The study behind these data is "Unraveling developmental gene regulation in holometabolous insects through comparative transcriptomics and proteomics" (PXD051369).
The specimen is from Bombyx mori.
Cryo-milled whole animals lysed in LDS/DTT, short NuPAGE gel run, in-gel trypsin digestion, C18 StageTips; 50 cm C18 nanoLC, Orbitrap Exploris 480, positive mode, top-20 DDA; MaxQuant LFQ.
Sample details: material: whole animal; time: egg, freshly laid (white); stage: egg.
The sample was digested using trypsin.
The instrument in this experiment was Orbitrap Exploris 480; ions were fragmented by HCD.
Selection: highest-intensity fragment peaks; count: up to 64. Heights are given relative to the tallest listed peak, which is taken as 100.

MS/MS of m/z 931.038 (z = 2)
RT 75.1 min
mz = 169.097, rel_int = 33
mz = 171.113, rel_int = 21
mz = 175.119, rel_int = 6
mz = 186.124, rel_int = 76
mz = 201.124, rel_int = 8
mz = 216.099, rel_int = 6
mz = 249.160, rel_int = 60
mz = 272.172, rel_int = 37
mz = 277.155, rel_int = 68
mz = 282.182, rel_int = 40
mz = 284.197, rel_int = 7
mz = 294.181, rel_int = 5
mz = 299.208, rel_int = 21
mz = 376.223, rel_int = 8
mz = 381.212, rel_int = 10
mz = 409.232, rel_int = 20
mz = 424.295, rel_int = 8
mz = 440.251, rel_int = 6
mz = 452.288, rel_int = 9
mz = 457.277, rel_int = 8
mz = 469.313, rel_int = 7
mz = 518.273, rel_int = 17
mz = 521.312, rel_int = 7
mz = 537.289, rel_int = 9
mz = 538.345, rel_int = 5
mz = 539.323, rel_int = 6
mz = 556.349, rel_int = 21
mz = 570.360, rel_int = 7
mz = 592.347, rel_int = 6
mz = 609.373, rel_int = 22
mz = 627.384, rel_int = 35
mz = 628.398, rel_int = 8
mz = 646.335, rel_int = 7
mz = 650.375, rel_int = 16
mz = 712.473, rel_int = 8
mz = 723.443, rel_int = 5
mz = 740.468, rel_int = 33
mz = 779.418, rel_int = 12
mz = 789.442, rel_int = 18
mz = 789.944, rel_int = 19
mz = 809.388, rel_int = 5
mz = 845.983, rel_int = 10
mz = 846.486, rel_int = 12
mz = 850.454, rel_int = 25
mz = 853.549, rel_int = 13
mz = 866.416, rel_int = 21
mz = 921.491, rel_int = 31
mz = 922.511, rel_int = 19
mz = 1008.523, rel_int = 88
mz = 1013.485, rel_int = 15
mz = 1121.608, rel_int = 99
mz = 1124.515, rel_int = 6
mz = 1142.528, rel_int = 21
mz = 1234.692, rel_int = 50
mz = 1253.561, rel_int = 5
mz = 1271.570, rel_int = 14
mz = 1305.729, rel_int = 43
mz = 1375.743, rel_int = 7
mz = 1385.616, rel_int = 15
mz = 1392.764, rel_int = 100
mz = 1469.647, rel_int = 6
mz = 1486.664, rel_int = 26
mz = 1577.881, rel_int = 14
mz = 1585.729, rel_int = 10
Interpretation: AVLK[Carbamidomethyl]SAILSAAELQHPR
ID confidence: 0.90
Mods: carbamidomethylation on K4
Calculated monoisotopic mass: 1860.0581 Da
Matched intensity: 61%
Bond coverage: 15 of 16
Observed mass: 1860.061 Da
Stretches of unproven order: A1-V2
Peak identities: b2 (171.113), y1 (175.119), int. LS (201.124), y2 (272.172), b3 (284.197), int. LK[Carbamidomethyl] (299.208), y3 (409.232), b4-NH3 (452.288), int. LK[Carbamidomethyl]SA (457.277), b4 (469.313), y4 (537.289), b5-NH3 (539.323), b5 (556.349), b6-H2O (609.373), b6 (627.384), y5 (650.375), a7 (712.473), b7-NH3 (723.443), b7 (740.468), y6 (779.418), y14^2 (789.442), y14^2+i (789.944), y15^2 (845.983), y15^2+i (846.486), y7 (850.454), b8 (853.549), y8 (921.491), y9 (1008.523), y10 (1121.608), y11 (1234.692), y12 (1305.729), y13-NH3 (1375.743), y13 (1392.764), y14 (1577.881)